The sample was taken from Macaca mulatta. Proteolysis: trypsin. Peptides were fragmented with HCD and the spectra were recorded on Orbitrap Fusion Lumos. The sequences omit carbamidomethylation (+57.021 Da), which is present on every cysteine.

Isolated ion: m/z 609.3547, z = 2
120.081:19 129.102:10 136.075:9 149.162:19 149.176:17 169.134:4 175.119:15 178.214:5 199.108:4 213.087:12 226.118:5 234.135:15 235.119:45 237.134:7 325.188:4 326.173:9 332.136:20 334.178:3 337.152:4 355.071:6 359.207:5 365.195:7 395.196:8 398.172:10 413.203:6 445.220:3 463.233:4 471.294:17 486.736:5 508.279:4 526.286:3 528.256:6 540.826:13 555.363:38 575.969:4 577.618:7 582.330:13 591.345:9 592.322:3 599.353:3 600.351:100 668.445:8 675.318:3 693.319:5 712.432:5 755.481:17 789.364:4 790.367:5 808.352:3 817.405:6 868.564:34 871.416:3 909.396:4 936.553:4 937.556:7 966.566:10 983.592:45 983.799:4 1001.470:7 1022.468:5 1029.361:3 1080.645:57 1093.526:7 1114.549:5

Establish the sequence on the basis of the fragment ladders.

Converting the precursor at m/z 609.3547 (2+) to neutral mass gives 1216.695 Da.

y ladder from the C-terminus, baseline water + proton = 19.018:
y1 175.119: +156.101 = R
y? 555.363: +380.244 = a gap of unknown composition
y? 668.445: +113.082 = L/I
y? 755.481: +87.036 = S
y? 868.564: +113.083 = L/I
y? 983.592: +115.028 = D
y? 1080.645: +97.053 = P
Remainder from the last y ion to MH+: 137.06 = H

b-ion series, N-terminus onward, starting at 1.007 (a proton):
b2 235.119: +234.112 = a gap (could be A + Y, or F + S, or H + P, in either order)
b4 463.233: +228.114 = a gap (could be D + L/I, or E + V, in either order)

Combined: HPDLSL<380.244>R. These steps give only the mass of each gap. L = Leu or Ile.

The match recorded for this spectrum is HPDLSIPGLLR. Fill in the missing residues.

380.244 = PGLL (calculated 380.242)
Whole peptide: calculated 1216.693 Da, measured 1216.695.

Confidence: 99%
Labelled peaks:
y1 175.119
y5 555.363
y6 668.445
y7 755.481
y8 868.564
y9 983.592
y10 1080.645
y10^2+ 540.826
b2 235.119
b4 463.233
y9-17 966.566
b3-18 332.136
b4-18 445.220
parent-18^2+ 600.351
int PD 213.087
int PDL 326.173
int PDLS 413.203
int PDLSI 526.286